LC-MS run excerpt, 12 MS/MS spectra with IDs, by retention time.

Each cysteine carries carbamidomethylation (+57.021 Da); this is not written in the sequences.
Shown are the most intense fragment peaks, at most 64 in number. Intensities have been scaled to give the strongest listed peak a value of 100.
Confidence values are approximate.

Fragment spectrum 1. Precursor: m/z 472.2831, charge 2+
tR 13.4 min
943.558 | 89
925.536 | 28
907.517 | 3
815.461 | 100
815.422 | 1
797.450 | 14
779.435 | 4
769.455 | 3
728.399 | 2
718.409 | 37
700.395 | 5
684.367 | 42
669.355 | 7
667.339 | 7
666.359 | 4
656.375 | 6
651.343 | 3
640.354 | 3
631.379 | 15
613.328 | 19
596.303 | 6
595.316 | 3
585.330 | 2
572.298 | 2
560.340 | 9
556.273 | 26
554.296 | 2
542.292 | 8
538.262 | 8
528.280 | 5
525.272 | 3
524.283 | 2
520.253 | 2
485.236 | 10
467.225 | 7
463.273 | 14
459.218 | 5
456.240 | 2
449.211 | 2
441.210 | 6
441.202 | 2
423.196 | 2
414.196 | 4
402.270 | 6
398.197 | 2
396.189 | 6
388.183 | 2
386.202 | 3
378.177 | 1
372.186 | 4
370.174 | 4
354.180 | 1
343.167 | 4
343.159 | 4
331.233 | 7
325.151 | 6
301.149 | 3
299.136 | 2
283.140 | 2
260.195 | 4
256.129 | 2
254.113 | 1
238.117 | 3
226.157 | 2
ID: KPSASAAAIK
Certainty: near certain
Could also be: none
Error: +1.9 ppm
Share of listed intensity explained: 73%
Peak assignments:
b2 226.157
int. PSA-18 238.117
int. PSA 256.129
y2 260.195
int. ASAA 301.149
y3 331.233
int. PSAS 343.159
y4 402.270
int. PSASA 414.196
prec-18^2+ 463.273
int. PSASAA 485.236
b6-18 524.283
b6 542.292
y6 560.340
a7 585.330
b7-18 595.316
b7-17 596.303
b7 613.328
y7 631.379
a8 656.375
b8-18 666.359
b8-17 667.339
b8 684.367
y8-18 700.395
y8 718.409
a9 769.455
b9-18 779.435
b9 797.450
y9 815.461
prec 943.558

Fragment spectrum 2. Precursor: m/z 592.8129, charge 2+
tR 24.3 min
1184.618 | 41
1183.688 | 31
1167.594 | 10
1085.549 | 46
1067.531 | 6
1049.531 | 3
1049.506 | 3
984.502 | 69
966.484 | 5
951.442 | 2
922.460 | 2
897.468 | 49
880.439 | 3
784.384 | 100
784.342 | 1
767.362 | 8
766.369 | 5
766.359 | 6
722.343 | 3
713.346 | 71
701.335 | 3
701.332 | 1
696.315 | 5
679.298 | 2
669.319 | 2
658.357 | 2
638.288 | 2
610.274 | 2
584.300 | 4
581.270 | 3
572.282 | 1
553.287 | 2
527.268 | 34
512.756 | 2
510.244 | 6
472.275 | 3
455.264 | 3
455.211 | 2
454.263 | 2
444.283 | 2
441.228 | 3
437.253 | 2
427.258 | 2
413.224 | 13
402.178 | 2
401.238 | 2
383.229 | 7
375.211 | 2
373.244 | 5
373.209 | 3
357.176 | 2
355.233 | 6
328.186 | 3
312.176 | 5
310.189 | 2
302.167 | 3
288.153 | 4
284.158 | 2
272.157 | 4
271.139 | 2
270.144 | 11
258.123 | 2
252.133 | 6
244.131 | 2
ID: VTSLAWNTHR
Certainty: near certain
Could also be: none
Error: +1.2 ppm
Share of listed intensity explained: 81%
Peak assignments:
int. AW 258.123
b3-18 270.144
int. SLA 272.157
b3 288.153
y2 312.176
y5^2+ 357.176
int. TSLA 373.209
a4 373.244
b4-18 383.229
b4 401.238
int. WNT 402.178
y3 413.224
a5 444.283
b5-18 454.263
b5 472.275
y4-17 510.244
y4 527.268
prec-17^2+ 584.300
b6 658.357
y5-17 696.315
y5 713.346
y6-18 766.369
y6-17 767.362
y6 784.384
y7-17 880.439
y7 897.468
y8-18 966.484
y8 984.502
y9-18 1067.531
y9 1085.549
prec 1184.618

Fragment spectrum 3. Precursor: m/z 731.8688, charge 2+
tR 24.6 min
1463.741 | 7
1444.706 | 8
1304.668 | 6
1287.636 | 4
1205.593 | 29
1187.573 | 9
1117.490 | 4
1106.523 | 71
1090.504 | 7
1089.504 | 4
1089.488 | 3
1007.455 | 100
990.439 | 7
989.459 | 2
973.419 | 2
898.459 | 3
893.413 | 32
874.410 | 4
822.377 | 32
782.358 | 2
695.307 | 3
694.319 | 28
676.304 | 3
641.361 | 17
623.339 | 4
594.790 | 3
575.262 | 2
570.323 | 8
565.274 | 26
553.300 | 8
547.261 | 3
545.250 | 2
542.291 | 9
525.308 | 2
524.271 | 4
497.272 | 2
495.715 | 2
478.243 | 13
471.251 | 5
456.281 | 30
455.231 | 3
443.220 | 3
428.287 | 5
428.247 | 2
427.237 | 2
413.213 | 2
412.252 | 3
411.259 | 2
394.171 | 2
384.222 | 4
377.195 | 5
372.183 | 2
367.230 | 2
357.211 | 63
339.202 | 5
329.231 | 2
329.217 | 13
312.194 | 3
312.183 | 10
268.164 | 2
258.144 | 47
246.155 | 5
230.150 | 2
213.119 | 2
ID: SAVVVNAQESTMAR
Certainty: near certain
Could also be: none
Error: -1.0 ppm
Share of listed intensity explained: 85%
Peak assignments:
a3 230.150
y2 246.155
b3 258.144
a4 329.217
b4-18 339.202
b4 357.211
y3 377.195
int. VVNA 384.222
int. VVVN 412.252
int. VNAQ 413.213
a5 428.287
b5 456.281
y4 478.243
y9-17^2+ 495.715
y10-17^2+ 545.250
y5-18 547.261
b6-17 553.300
y5 565.274
b6 570.323
y11-17^2+ 594.790
b7 641.361
y6-18 676.304
y6 694.319
y7 822.377
y8 893.413
b9 898.459
y9-17 990.439
y9 1007.455
y10-17 1089.504
y10 1106.523
y11-18 1187.573
y11 1205.593
y12-17 1287.636
y12 1304.668

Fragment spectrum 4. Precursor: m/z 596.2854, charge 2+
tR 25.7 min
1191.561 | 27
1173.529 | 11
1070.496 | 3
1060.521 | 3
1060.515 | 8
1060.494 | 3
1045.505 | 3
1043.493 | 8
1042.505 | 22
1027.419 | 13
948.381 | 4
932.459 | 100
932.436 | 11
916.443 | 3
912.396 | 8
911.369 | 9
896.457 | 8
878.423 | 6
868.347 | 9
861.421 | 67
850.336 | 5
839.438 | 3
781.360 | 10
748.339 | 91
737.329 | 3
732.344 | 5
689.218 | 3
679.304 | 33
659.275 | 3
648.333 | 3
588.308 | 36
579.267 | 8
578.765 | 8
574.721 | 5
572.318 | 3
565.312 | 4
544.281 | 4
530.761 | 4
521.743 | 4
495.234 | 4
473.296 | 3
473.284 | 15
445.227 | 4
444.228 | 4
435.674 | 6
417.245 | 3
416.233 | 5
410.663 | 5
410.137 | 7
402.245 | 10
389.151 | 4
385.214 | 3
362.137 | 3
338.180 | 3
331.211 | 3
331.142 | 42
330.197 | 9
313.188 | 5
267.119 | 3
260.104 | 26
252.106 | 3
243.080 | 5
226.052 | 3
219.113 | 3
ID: MQALCDAAGVR
Certainty: near certain
Could also be: none
Error: +2.2 ppm
Share of listed intensity explained: 64%
Peak assignments:
b2-17 243.080
b2 260.104
int. QAL 313.188
b3 331.142
y3 331.211
y4-17 385.214
y4 402.245
a4 416.233
b4 444.228
y5 473.284
y10^2+ 530.761
y6 588.308
y7 748.339
y8 861.421
y9 932.459
y10-18 1042.505
y10-17 1043.493
y10 1060.521
prec 1191.561

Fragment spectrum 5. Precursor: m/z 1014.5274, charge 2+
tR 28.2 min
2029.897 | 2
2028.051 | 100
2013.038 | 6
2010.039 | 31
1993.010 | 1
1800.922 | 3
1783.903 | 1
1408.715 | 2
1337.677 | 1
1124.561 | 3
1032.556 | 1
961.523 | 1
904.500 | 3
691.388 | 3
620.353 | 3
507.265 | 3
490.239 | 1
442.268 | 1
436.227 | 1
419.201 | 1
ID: QVHAALANVGAPDAEAAPTPK
Certainty: very likely
Could also be: none
Error: -1.7 ppm
Share of listed intensity explained: 77%
Peak assignments:
b4-17 419.201
b4 436.227
y4 442.268
b5-17 490.239
b5 507.265
b6 620.353
b7 691.388
b9 904.500
b10 961.523
b11 1032.556
y12 1124.561
y14 1337.677
y15 1408.715
y19-17 1783.903
y19 1800.922
prec 2028.051

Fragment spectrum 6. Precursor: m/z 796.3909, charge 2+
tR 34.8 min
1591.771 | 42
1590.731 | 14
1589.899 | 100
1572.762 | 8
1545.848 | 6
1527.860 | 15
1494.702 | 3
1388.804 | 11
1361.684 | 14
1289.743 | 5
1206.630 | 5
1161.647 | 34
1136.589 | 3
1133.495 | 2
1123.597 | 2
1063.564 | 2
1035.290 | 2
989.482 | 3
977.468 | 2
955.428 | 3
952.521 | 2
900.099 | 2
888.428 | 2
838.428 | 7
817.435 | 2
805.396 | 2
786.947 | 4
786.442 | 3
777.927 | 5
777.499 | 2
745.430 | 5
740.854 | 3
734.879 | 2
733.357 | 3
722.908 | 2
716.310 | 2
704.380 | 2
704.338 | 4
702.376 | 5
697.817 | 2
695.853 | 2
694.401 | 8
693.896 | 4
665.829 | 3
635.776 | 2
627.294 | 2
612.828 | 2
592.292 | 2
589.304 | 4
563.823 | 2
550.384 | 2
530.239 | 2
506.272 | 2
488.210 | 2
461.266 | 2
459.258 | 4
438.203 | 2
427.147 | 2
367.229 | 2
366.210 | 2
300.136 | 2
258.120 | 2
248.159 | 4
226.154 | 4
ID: ETPQFALTNMPQSK
Certainty: very likely
Could also be: none
Error: -2.5 ppm
Share of listed intensity explained: 7%
Peak assignments:
b4-18 438.203
y4 459.258
y6 704.338
y7 805.396
y10 1136.589
y12 1361.684

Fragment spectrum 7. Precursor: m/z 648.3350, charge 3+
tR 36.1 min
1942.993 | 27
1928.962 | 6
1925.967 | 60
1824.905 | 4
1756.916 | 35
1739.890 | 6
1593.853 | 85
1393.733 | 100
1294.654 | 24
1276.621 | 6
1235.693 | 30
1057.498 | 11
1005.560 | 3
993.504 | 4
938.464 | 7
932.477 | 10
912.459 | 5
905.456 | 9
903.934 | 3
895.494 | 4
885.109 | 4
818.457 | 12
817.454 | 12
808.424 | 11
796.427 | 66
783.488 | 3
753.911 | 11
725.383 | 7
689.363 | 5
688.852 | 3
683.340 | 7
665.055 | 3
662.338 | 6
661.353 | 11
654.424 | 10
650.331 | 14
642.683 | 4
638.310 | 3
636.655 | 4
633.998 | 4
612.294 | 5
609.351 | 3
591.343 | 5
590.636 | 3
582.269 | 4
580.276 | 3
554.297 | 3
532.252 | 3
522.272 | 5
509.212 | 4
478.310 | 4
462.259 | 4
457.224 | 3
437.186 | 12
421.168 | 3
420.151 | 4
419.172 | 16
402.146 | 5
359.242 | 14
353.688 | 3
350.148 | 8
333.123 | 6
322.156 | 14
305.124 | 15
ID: WYSIPAHRPFVDDLAR
Certainty: very likely
Could also be: none
Error: -0.9 ppm
Share of listed intensity explained: 45%
Peak assignments:
a2 322.156
b2 350.148
y3 359.242
b3-18 419.172
b3 437.186
int. PAHR 462.259
b4-18 532.252
y12-17^2+ 688.852
y13^2+ 753.911
y8 932.477
b8-18 993.504
y12 1393.733
y14 1593.853
y15-17 1739.890
y15 1756.916
prec 1942.993

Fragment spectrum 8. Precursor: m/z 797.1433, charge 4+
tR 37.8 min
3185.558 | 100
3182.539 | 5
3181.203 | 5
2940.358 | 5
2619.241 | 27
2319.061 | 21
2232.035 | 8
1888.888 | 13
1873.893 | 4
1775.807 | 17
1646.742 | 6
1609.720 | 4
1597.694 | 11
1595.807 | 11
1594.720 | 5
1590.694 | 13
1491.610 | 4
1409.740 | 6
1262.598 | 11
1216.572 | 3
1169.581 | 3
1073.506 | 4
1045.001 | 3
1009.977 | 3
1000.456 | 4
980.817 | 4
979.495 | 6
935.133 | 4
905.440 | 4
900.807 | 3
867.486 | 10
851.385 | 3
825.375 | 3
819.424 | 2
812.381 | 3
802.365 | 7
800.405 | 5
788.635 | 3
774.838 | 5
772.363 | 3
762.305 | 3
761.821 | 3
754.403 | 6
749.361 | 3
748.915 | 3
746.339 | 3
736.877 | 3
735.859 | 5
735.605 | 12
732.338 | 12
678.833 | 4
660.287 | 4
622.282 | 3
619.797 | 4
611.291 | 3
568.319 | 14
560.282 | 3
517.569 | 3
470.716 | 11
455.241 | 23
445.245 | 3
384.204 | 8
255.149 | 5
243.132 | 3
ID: VFHAIWLSSGAQLEVGHDQGLHAGDDAAQR
Certainty: very likely
Could also be: none
Error: +0.1 ppm
Share of listed intensity explained: 57%
Peak assignments:
b3 384.204
y4 445.245
b4 455.241
y9^2+ 470.716
y5 560.282
b5 568.319
y12-17^2+ 611.291
y12^2+ 619.797
y7 732.338
y28^4+ 735.605
y28^4+ isotope 735.859
b6 754.403
b7 867.486
y19-17^2+ 1000.456
y24^2+ 1216.572
y16 1646.742
y17 1775.807
y18 1888.888
y22 2232.035
y23 2319.061
prec 3185.558

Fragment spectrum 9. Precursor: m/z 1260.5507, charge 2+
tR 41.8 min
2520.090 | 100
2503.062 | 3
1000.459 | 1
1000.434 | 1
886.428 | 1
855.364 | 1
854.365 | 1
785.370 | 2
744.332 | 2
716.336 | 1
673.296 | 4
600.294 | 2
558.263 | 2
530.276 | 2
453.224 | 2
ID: GCNILDAQQFDDQETGQFFMR
Certainty: very likely
Could also be: none
Error: +0.9 ppm
Share of listed intensity explained: 95%
Peak assignments:
y3 453.224
a5 530.276
b5 558.263
y4 600.294
b6 673.296
a7 716.336
b7 744.332
y6 785.370
b8-17 855.364
y7 886.428
b9 1000.459
prec 2520.090

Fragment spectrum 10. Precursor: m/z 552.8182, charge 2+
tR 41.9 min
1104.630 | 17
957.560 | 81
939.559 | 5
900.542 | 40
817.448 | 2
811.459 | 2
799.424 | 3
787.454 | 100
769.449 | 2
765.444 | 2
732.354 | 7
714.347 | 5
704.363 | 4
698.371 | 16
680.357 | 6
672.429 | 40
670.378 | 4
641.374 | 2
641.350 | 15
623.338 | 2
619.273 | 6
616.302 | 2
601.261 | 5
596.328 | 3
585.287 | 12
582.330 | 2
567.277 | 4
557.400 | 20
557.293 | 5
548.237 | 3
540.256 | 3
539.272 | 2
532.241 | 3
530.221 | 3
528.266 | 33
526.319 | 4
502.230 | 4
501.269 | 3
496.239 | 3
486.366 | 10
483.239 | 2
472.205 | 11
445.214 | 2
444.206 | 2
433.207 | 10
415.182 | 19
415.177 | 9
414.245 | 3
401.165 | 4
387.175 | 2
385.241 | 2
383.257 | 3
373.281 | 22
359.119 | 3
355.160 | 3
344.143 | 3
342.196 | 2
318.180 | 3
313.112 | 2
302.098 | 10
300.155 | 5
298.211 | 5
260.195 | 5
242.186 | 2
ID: FGLDDAILIK
Certainty: near certain
Could also be: none
Error: -0.7 ppm
Share of listed intensity explained: 70%
Peak assignments:
y2-18 242.186
y2 260.195
int. AIL 298.211
int. DAI 300.155
int. DDA 302.098
b3 318.180
int. LDD 344.143
y3 373.281
int. GLDD 401.165
int. LDDA 415.182
b4 433.207
y4 486.366
b5-18 530.221
b5 548.237
y5 557.400
b6-18 601.261
b6 619.273
y6 672.429
a7 704.363
b7-18 714.347
b7 732.354
y7-18 769.449
y7 787.454
y8 900.542
y9 957.560
prec 1104.630

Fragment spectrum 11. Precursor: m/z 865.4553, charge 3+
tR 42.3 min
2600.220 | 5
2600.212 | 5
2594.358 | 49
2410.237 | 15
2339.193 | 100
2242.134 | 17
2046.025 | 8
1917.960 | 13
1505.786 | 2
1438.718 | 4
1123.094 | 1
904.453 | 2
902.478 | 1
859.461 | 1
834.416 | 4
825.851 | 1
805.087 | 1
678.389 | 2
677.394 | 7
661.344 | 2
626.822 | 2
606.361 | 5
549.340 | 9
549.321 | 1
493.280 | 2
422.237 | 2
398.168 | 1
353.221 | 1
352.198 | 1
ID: LAAPPVGAPGPLDWPHLAPANDVYR
Certainty: very likely
Could also be: none
Error: -0.0 ppm
Share of listed intensity explained: 90%
Peak assignments:
b4 353.221
int. PAND 398.168
int. PPVGA 422.237
b6 549.340
b7 606.361
y11^2+ 626.822
b8 677.394
y7 834.416
prec-18^3+ 859.461
y12 1438.718
y17 1917.960
y19 2046.025
y21 2242.134
y22 2339.193
y23 2410.237
prec 2594.358

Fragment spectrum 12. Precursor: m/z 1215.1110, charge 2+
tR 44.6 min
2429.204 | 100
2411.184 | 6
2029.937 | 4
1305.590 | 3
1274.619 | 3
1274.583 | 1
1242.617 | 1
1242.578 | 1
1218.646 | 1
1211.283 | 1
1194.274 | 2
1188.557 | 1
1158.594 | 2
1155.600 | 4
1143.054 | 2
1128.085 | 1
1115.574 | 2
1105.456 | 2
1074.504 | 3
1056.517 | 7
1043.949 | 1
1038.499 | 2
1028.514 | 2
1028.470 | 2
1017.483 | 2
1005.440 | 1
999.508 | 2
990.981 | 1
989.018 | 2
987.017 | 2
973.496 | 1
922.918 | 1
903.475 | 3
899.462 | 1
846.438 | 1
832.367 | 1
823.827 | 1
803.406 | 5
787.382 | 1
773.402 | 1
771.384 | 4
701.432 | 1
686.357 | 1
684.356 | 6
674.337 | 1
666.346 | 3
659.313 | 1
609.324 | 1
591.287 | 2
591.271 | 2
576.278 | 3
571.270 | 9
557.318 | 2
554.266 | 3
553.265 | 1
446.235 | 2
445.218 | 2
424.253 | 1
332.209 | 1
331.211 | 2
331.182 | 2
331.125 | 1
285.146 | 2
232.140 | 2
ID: EAEQLISDGLVSIDGEVVEDVGR
Certainty: near certain
Could also be: none
Error: +4.3 ppm
Share of listed intensity explained: 64%
Peak assignments:
y2 232.140
y3 331.211
y4 446.235
b5-18 553.265
b5 571.270
b6-18 666.346
y6 674.337
b6 684.356
b7 771.384
y7 773.402
b10-18 1038.499
b10 1056.517
y10 1074.504
b11 1155.600
b12 1242.617
y12 1274.619
prec 2429.204

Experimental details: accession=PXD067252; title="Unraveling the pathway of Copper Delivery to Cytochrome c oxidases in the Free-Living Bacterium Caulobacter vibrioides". The specimen is from Caulobacter vibrioides NA1000. Sample details: strain: NA1000; material: whole cells. Proteolysis: trypsin. Run on timsTOF Pro.